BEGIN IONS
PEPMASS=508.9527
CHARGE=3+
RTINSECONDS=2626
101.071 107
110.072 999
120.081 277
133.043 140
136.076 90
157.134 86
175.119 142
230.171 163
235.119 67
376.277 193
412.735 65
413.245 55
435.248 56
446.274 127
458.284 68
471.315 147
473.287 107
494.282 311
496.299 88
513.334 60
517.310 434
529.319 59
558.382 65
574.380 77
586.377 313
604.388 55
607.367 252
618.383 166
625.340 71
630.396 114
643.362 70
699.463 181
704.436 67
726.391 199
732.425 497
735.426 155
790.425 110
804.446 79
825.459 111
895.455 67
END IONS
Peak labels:
175.119 → y1
446.274 → y4
517.310 → y5
630.396 → y6
790.425 → y7
494.282 → b2
607.367 → b3
735.426 → b4
895.455 → b5
101.071 → Q immonium
133.043 → C(cam) immonium
136.076 → Y immonium
230.171 → tag ion
Shortlist:
1) (+229.16)-TYIQC(+57.02)IAAISR 99%
Modifications: a TMT 6/10/11-plex tag on the N-terminus and carbamidomethylation on C5
Chemical formula: C64[13C]4H114N17[15N]O19S
Precursor mass error: +2.0 ppm
Explained intensity: 34%
From protein: Cullin-associated NEDD8-dissociated protein 1 (Cand1, P97536)
Protein positions: 233-243
Precursor neutral mass: 1523.836 Da
Stretches of unproven order: T1-Y2, A8-S10
Apparently also in the isolation window: (+229.16)-VGSLIVTELHAR, charge 3, m/z 508.64; its peaks: y4 496.299, b4 586.377, y5 625.340, b5 699.463, y6 726.391, y7 825.459

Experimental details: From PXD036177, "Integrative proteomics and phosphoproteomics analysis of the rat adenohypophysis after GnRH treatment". Sample species: Rattus norvegicus. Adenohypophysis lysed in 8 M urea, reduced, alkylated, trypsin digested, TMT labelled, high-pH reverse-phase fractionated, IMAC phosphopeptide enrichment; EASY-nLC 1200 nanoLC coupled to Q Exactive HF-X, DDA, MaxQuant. Conditions of this sample: material: adenohypophysis; multiplexed conditions: negative control and GnRH (gonadorelin) treated. Cleaved with trypsin. Fragmentation was done with HCD.